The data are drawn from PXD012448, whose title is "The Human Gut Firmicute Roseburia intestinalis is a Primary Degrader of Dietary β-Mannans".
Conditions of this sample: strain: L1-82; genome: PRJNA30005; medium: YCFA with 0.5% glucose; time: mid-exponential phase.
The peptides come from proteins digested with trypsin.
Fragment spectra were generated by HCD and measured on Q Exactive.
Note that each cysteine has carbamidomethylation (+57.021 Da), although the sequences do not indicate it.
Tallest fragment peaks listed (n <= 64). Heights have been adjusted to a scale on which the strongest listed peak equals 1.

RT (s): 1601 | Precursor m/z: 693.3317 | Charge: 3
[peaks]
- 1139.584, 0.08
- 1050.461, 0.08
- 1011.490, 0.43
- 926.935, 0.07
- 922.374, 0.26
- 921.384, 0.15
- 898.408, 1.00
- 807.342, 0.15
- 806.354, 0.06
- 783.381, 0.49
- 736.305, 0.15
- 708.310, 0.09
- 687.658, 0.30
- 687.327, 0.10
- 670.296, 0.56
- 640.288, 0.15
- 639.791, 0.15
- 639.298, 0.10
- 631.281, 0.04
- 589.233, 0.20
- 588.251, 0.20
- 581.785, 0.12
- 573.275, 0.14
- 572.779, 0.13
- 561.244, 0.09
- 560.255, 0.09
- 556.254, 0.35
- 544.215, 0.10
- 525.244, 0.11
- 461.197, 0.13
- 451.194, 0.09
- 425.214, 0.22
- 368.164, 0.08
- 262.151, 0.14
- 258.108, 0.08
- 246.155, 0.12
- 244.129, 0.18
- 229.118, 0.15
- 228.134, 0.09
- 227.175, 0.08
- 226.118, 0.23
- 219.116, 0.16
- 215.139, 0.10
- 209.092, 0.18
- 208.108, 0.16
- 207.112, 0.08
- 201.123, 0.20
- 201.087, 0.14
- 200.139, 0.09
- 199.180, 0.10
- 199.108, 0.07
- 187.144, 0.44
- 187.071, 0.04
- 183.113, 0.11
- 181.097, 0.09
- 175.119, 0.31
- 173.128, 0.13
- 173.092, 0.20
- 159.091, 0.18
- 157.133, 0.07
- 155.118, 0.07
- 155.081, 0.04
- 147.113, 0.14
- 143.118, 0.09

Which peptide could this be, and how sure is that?
  QPENHFADKLDLNMYSR - 99%

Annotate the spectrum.
* 175.119 = y(1)
* 187.071 = AD internal
* 200.139 = LN-28 internal
* 201.123 = LD-28 internal
* 208.108 = b(2)-18
* 209.092 = b(2)-17
* 226.118 = b(2)
* 228.134 = LN internal
* 229.118 = LD internal
* 244.129 = DK internal
* 262.151 = y(2)
* 368.164 = b(6)-18(2+)
* 425.214 = y(3)
* 451.194 = b(4)-18
* 461.197 = b(8)-18(2+)
* 525.244 = b(9)-18(2+)
* 556.254 = y(4)
* 581.785 = b(10)-18(2+)
* 588.251 = b(5)-18
* 589.233 = b(5)-17
* 639.298 = b(11)-18(2+)
* 639.791 = b(11)-17(2+)
* 640.288 = b(11)-17(2+) iso1
* 670.296 = y(5)
* 687.327 = precursor-18(3+)
* 687.658 = precursor-17(3+)
* 736.305 = b(6)-17
* 783.381 = y(6)
* 806.354 = b(7)-18
* 807.342 = b(7)-17
* 898.408 = y(7)
* 921.384 = b(8)-18
* 922.374 = b(8)-17
* 926.935 = y(15)(2+)
* 1011.490 = y(8)
* 1050.461 = b(9)-17
* 1139.584 = y(9)

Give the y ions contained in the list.
y1, y2, y3, y4, y5, y6, y7, y8, y9 and y15.

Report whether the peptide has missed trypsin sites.
After K9; 1 in total.

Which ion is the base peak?
m/z 898.408 is due to y(7), that is, the last 7 residues (DLNMYSR), charge 1+.

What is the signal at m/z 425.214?
m/z: 425.214 | Ion: y(3) | Description: the last 3 residues (YSR), charge 1+